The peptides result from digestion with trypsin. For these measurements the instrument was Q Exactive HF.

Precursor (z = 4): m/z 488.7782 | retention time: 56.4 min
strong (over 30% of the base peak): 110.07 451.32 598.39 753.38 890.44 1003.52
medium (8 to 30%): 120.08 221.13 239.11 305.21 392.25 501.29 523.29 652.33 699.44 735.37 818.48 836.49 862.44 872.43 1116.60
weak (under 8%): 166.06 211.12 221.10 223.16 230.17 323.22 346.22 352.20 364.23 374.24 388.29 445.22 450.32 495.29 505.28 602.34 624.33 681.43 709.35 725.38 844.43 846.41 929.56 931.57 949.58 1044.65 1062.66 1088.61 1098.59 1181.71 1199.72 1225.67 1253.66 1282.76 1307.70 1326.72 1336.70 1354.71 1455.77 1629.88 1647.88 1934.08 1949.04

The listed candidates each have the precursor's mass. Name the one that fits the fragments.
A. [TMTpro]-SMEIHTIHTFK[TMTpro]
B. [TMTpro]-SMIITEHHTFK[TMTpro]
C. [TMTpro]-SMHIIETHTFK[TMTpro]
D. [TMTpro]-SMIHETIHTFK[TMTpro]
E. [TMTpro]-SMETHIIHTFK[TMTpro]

The peptide is [TMTpro]-SMETHIIHTFK[TMTpro] (E). Ion matches (b and y): 12 for A, 9 for B, 9 for C, 11 for D and 16 for E.

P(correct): 99%
Assigned peaks: imm. H (110.07), imm. F (120.08), internal-TH-CO (211.12), internal-TH-H2O (221.10), internal-TH (239.11), cleaved tag (305.21), internal-THI (352.20), internal-HII (364.23), b(1) (392.25), y(1) (451.32), a(2) (495.29), internal-HIIH (501.29), b(2)-H2O (505.28), b(2) (523.29), y(2) (598.39), a(3) (624.33), b(3) (652.33), y(3)-H2O (681.43), y(3) (699.44), a(4) (725.38), b(4)-H2O (735.37), b(4) (753.38), y(4)-H2O (818.48), y(4) (836.49), a(5) (862.44), b(5)-H2O (872.43), b(5) (890.44), y(5)-H2O (931.57), y(5) (949.58), b(6) (1003.52), y(6)-H2O (1044.65), y(6) (1062.66), a(7) (1088.61), b(7)-H2O (1098.59), b(7) (1116.60), y(7)-H2O (1181.71), y(7) (1199.72), a(8) (1225.67), b(8) (1253.66), y(8)-H2O (1282.76), a(9) (1326.72), b(9)-H2O (1336.70), b(9) (1354.71)